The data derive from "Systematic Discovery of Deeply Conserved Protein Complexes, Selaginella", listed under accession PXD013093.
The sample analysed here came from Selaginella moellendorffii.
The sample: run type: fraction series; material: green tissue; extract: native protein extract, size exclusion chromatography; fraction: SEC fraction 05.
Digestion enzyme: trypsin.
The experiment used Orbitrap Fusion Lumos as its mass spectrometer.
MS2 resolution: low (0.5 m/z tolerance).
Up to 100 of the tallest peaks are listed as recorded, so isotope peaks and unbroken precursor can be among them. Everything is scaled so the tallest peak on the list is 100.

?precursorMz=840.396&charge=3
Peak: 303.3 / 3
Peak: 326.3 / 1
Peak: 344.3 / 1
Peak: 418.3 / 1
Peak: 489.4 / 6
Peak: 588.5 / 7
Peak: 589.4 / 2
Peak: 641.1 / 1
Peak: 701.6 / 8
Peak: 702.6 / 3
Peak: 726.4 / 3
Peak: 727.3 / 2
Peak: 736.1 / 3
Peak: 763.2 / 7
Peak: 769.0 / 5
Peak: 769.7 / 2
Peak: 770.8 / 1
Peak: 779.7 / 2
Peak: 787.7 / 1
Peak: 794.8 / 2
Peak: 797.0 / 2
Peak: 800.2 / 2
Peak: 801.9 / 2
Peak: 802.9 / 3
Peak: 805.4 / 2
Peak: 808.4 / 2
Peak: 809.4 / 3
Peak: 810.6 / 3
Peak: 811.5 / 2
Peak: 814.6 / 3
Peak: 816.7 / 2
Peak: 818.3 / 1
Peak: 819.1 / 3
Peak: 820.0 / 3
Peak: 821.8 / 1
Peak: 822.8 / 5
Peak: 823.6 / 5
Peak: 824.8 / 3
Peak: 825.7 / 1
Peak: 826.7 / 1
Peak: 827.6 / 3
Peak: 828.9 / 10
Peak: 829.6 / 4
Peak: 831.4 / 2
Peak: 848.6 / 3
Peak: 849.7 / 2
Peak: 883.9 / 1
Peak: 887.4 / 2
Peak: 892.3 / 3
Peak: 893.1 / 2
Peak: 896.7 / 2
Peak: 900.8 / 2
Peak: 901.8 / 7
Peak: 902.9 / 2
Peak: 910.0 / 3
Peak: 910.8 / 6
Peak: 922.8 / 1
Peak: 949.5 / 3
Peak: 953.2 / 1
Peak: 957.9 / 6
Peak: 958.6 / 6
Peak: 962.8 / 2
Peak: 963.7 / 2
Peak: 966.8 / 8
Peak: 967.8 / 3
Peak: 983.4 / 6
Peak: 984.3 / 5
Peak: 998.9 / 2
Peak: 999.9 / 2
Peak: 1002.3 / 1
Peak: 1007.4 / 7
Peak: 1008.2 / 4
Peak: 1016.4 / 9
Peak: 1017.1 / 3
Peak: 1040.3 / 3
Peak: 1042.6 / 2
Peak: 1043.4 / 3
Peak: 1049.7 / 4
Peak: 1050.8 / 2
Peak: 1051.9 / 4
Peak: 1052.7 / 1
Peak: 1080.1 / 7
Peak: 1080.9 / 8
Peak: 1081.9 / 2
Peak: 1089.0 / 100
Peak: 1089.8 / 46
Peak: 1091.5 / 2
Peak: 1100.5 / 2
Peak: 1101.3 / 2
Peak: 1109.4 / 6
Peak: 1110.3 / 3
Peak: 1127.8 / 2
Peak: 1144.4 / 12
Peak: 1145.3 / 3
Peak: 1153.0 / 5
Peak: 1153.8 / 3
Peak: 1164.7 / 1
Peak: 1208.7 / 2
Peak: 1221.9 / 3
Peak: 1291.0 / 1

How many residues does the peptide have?
Residues: 22.

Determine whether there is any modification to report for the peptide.
No, none.

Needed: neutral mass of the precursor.
2518.166 Da, which is the difference m/z − 1.00728 multiplied by 3.

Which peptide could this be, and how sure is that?
NTQPNPTFHNFGDSNFLVADQR (99%)

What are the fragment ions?
303.3 (y2), 489.4 (y4), 588.5 (y5), 701.6 (y6), 848.6 (y7), 1049.7 (y9), 810.6 (y14++), 1040.3 (y18++), 1089.0 (y19++), 736.1 (b13++), 910.0 (b16++), 1016.4 (b18++), 1051.9 (b19++), 1144.4 (y20-NH3++), 589.4 (y5 isotope), 702.6 (y6 isotope), 849.7 (y7 isotope), 1050.8 (y9 isotope)

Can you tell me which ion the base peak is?
Peak m/z 1089.0 -> y19++: the last 19 residues (PNPTFHNFGDSNFLVADQR), charge 2+.

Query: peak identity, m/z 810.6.
m/z 810.6 corresponds to y14++, i.e. the last 14 residues (HNFGDSNFLVADQR), charge 2+.

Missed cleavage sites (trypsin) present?
None were missed.

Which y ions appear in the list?
y2, y4, y5, y6, y7, y9, y14, y18 and y19.